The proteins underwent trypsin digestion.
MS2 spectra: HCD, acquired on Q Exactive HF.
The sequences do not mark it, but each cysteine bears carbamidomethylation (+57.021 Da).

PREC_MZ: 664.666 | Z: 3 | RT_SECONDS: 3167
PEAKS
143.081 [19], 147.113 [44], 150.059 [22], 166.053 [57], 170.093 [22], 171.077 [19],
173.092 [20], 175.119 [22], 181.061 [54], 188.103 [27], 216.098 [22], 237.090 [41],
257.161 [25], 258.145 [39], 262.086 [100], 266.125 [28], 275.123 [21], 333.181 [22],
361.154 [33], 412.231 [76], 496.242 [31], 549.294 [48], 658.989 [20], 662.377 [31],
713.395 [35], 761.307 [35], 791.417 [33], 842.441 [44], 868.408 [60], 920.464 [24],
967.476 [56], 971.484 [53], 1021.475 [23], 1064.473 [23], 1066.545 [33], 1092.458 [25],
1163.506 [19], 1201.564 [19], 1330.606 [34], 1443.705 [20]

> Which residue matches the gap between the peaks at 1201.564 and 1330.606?
The gap equals 129.042 and corresponds to glutamate (E), which has a residue mass of 129.043.

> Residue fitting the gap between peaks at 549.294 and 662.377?
The step is 113.083; leucine or isoleucine (L/I) has residue mass 113.084 and matches it.

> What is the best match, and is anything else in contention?
- NTLRLDEETEELHHQK | 0.99

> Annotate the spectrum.
147.113 -> y1+; 188.103 -> a2+; 216.098 -> b2+; 257.161 -> y2-H2O+; 258.145 -> y2-NH3+; 266.125 -> int(HQ); 275.123 -> int(HH); 412.231 -> y3+; 549.294 -> y4+; 658.989 -> parent-NH3+++; 662.377 -> y5+; 713.395 -> b6+; 791.417 -> y6+; 842.441 -> b7+; 920.464 -> y7+; 971.484 -> b8+; 1201.564 -> b10+; 1330.606 -> b11+; 1443.705 -> b12+
Likely co-fragmented peptide: NM[Oxidation]VVGESVYGEK (2+, m/z 664.32): 262.086 -> b2+; 361.154 -> b3+; 496.242 -> y4+; 868.408 -> y8+; 967.476 -> y9+; 1066.545 -> y10+